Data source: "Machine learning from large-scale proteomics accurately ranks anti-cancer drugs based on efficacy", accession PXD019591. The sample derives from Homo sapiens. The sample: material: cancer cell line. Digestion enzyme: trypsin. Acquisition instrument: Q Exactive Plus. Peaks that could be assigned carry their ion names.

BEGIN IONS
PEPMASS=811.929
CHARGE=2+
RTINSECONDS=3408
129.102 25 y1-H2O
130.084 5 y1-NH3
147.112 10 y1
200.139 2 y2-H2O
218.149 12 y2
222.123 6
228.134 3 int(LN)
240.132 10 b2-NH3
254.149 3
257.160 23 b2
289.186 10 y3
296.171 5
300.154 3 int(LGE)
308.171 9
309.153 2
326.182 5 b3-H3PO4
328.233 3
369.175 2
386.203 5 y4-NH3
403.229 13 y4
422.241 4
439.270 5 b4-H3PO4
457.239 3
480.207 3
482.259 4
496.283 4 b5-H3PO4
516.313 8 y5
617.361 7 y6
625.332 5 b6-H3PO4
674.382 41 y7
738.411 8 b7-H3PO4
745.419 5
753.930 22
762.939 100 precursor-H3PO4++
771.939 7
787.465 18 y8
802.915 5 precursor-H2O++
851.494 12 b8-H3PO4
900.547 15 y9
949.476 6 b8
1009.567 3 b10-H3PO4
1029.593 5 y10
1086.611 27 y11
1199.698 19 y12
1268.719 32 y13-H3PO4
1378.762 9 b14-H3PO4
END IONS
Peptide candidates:
#1 KQS[Phospho]LGELIGTLNAAK, very strong, 99%
Calculated monoisotopic mass: 1621.8440 Da; Matched intensity: 85%; From protein: Triosephosphate isomerase (TPI1, P60174); Organism: Homo sapiens; Observed mass: 1621.843 Da; Residues the ladder does not order: K1-Q2